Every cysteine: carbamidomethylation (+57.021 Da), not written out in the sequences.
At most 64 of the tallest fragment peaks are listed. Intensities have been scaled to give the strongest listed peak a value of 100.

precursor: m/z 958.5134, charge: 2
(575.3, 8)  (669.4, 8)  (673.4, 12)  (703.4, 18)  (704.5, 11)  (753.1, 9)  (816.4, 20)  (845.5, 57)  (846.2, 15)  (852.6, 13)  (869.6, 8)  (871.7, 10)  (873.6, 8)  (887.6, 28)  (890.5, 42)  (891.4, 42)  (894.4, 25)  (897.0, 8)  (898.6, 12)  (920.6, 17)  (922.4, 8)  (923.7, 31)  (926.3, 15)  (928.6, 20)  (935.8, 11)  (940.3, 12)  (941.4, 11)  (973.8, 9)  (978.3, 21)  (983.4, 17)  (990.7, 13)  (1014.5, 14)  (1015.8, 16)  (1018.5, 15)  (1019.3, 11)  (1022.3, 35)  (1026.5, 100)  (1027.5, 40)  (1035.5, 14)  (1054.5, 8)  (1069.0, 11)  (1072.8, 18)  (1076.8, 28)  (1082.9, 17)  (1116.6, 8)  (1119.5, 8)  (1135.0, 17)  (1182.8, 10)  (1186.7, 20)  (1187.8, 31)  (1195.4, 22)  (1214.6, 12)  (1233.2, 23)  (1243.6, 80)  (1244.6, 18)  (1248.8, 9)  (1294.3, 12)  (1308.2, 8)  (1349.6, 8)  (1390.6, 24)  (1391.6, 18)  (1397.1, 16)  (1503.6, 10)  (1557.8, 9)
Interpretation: LLWLFGCPLLQDDVAR
Probability: 99%
Modifications: only the fixed ones | Chemical formula: C89H138N22O23S | Monoisotopic mass: 1915.0026 Da | Matched intensity: 39% | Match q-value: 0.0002 | Order taken from the database: P8-L9, D12-R16
Assigned peaks: {"y(5)": 575.3, "b(5)": 673.4, "y(6)": 703.4, "y(7)": 816.4, "y(14)++": 845.5, "b(7)-NH3": 873.6, "b(7)": 890.5, "y(9)": 1026.5, "y(9) M+1": 1027.5, "y(10)": 1186.7, "y(11)": 1243.6, "y(11) M+1": 1244.6, "y(12)": 1390.6, "y(12) M+1": 1391.6, "y(13)": 1503.6}

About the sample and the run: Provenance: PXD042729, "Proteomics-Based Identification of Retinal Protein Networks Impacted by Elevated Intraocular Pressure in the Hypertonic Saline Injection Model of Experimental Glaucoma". Sample organism: Rattus norvegicus. Conditions of this sample: strain: Brown Norway; material: retina. Peptides were produced with trypsin as the protease. Mass spectrometer: LTQ Orbitrap Velos. Fragment masses are of low resolution, good to about 0.5 m/z.